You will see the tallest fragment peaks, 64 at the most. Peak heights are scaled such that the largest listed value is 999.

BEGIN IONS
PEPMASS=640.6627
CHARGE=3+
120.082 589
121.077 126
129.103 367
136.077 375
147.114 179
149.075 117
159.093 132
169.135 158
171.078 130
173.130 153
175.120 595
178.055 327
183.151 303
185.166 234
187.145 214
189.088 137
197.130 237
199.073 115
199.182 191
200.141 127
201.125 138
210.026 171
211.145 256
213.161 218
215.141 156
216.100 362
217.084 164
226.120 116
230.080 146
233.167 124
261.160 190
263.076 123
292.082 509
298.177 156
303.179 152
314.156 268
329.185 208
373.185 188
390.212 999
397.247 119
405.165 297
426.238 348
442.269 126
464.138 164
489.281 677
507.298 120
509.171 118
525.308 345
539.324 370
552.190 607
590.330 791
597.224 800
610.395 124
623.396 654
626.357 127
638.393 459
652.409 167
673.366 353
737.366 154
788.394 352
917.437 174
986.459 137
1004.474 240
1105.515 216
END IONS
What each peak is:
175.120  y1 +R
303.179  y2 +Q
390.212  y3 +S
489.281  y4 +V
590.330  y5 +T
737.366  y6 +M(ox)
197.130  b2 +VP
397.247  b4 +LS
525.308  b5 +Q
638.393  b6 +L
373.185  y3-NH3
673.366  y6-CH4SO
788.394  y7-CH4SO
917.437  y8-CH4SO
1004.474  y9-CH4SO
1105.515  y10-CH4SO
507.298  b5-H2O
169.135  a2
610.395  a6
298.177  int. PLS
329.185  int. LSQ
426.238  int. PLSQ
442.269  int. LSQL
539.324  int. PLSQL
652.409  int. PLSQLL
Call: VPLSQLLTSEDM(ox)TVSQR 99%
PTMs: oxidation on M12 | Precursor error: -0.4 ppm | Intensity explained: 45% | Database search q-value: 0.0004 | Taxon: Homo sapiens | Neutral mass: 1918.966 Da | Residues the ladder does not order: V1-P2, L3-S4, L7-D11

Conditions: Derived from Homo sapiens. Experimental condition: strain: Jurkat clone E6-1; material: cells; medium: RPMI-1640 with 10% FBS. Protease used: trypsin. MS used: Q Exactive. The software merged each recognised isotope cluster into one peak at charge 1.